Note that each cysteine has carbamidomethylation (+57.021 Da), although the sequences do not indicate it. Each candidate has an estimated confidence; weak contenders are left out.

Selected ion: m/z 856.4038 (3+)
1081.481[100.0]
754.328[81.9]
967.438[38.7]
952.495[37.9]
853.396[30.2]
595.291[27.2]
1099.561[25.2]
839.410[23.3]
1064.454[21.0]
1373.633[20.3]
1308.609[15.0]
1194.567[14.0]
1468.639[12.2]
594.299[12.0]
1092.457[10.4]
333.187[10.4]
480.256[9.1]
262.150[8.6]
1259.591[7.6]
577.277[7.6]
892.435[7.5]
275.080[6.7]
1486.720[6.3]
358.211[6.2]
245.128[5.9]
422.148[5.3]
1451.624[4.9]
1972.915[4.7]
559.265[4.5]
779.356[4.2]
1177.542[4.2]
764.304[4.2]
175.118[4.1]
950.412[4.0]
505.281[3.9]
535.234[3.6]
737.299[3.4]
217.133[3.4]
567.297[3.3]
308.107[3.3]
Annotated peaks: 175.118 (y1+ +R), 262.150 (y2+ +S), 333.187 (y3+ +A), 480.256 (y4+ +F), 594.299 (y5+ +N), 754.328 (y6+ +C), 853.396 (y7+ +V), 967.438 (y8+ +N), 1081.481 (y9+ +N), 1194.567 (y10+ +I), 1308.609 (y11+ +N), 1468.639 (y12+ +C), 1972.915 (y16+), 595.291 (b5+), 839.410 (b7+ +PF), 952.495 (b8+ +L), 1099.561 (b9+ +F), 1259.591 (b10+ +C), 1373.633 (b11+ +N), 1486.720 (b12+ +I), 737.299 (y6-NH3+), 950.412 (y8-NH3+), 1064.454 (y9-NH3+), 1177.542 (y10-NH3+), 1451.624 (y12-NH3+), 577.277 (b5-H2O+), 567.297 (a5+), 217.133 (int PF-CO), 245.128 (int PF), 275.080 (int CN), 308.107 (int FC), 358.211 (int PFL), 422.148 (int FCN), 505.281 (int PFLF), 535.234 (int LFCN), 779.356 (int PFLFCN)
Top hit: KFSTMPFLFCNINNVCNFASR (0.99)
PTMs: only the fixed ones
Theoretical neutral mass: 2566.1919 Da
Matched intensity: 96%
Bonds covered: 15 of 20
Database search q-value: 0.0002
Protein: Collagen alpha-1(IV) chain (COL4A1, P02462)
Position in protein: 1496-1516
Observed mass: 2566.190 Da
Stretches of unproven order: K1-M5, P6-F7

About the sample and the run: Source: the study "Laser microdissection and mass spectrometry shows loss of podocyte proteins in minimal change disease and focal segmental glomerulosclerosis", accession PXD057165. The sample material stems from Homo sapiens. Experimental condition: material: kidney glomeruli (laser-microdissected, FFPE biopsy); clinical group: minimal change disease. The proteins were cleaved with trypsin. Data acquired on Q Exactive.